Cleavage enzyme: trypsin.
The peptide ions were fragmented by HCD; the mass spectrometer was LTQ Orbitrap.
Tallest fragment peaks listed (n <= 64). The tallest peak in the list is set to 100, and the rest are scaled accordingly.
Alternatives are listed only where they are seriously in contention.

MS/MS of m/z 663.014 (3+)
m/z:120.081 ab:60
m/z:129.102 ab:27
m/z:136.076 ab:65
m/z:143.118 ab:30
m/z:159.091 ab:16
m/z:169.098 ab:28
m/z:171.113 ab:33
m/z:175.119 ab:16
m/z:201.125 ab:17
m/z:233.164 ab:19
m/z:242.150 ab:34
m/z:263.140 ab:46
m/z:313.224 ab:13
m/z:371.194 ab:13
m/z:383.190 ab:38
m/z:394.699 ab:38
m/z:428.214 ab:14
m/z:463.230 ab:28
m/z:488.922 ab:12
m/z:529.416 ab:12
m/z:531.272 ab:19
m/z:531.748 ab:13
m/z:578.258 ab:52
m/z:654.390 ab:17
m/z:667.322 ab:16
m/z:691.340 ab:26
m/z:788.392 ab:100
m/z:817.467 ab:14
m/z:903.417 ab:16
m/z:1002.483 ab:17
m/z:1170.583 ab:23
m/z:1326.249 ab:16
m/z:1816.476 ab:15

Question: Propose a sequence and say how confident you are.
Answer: {"GIAELGIYPAVDPLDSNSR": "near certain, 99%"}

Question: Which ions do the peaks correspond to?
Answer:
* 136.08 = imm(Y)
* 143.12 = a2+
* 169.10 = internal PA
* 171.11 = b2+
* 175.12 = y1+
* 242.15 = b3+
* 371.19 = b4+
* 394.70 = y7++
* 463.23 = y4+
* 578.26 = y5+
* 654.39 = b7+
* 667.32 = y12++
* 691.34 = y6+
* 788.39 = y7+
* 903.42 = y8+
* 1002.48 = y9+
* 1170.58 = y11+